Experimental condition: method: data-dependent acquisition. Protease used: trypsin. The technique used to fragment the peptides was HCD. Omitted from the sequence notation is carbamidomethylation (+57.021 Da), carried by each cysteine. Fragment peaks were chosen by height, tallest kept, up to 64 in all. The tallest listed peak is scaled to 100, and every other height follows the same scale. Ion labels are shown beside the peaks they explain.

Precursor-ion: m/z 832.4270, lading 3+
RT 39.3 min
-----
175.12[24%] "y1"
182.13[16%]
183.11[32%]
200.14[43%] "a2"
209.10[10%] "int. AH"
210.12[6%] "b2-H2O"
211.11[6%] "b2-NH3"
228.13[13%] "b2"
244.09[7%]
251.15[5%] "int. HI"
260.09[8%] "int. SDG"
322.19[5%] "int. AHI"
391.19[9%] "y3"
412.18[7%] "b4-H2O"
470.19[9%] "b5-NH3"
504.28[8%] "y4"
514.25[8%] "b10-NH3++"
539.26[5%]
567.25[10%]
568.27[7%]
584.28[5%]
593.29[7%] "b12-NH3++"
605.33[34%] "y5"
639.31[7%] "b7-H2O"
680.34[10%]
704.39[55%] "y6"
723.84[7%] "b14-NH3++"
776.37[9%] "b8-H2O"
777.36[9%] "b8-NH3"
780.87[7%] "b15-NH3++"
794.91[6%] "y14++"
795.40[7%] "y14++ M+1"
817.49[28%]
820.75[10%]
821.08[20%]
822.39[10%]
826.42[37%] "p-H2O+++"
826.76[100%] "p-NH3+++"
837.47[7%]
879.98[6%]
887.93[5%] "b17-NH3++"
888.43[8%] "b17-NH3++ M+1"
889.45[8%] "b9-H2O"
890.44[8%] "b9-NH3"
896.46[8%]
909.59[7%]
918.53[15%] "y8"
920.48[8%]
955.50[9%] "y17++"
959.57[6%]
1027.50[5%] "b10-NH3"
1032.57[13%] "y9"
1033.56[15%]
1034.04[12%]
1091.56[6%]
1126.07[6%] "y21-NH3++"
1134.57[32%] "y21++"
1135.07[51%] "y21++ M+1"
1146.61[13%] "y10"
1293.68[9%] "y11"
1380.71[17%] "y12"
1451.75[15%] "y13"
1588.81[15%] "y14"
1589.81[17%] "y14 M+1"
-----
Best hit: QVSDGVAHIHASFNNTIVTITDR - 99%
PTMs: none; Bond coverage: 14 of 22; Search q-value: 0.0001; Observed mass: 2494.259 Da